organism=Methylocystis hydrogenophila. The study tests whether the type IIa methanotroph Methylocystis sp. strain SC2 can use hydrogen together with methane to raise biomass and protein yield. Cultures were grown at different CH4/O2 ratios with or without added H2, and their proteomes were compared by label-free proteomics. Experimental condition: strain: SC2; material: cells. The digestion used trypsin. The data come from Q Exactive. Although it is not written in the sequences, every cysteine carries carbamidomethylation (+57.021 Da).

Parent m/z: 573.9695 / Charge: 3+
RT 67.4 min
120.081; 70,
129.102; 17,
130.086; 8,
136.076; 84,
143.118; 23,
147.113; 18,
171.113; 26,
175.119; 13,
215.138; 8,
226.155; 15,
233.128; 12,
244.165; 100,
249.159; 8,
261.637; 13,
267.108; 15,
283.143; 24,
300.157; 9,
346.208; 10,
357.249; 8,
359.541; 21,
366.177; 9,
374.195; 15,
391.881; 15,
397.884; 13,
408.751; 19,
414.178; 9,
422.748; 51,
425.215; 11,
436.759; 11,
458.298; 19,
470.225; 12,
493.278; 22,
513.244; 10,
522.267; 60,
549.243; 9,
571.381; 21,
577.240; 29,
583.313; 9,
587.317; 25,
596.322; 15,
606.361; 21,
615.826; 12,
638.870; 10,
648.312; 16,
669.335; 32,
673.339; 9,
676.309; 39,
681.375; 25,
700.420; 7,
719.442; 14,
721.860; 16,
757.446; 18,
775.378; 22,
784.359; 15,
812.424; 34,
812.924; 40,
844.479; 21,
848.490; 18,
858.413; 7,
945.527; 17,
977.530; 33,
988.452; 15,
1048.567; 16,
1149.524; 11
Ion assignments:
m/z 120.081: imm F
m/z 129.102: y1-H2O
m/z 130.086: y1-NH3
m/z 136.076: imm Y
m/z 147.113: y1
m/z 215.138: IT internal
m/z 226.155: y2-H2O
m/z 244.165: y2
m/z 267.108: EH internal
m/z 283.143: a2
m/z 357.249: y3
m/z 366.177: EHV internal
m/z 414.178: FEH internal
m/z 458.298: y4
m/z 513.244: FEHV internal
m/z 549.243: a4
m/z 571.381: y5
m/z 577.240: b4
m/z 648.312: a5
m/z 676.309: b5
m/z 700.420: y6
m/z 757.446: y7
m/z 775.378: b6
m/z 844.479: y8
m/z 858.413: b7-H2O
m/z 945.527: y9
m/z 1149.524: b10
Leading candidate: YFEHVVTSGEITIPK (99%)
Molecular formula: C80H122N18O24; Calculated monoisotopic mass: 1718.8879 Da; Precursor mass error: -0.7 ppm; Matched intensity: 47%; Bonds covered: 11 of 14; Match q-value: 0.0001; Residues whose order the peaks leave open: Y1-H4
Likely also present: VAEELIFGAAK (2+), giving b2 171.113, b3 300.157, y4 346.208, y5 493.278, y6 606.361, y7 719.442, y8 848.490, y9 977.530, y10 1048.567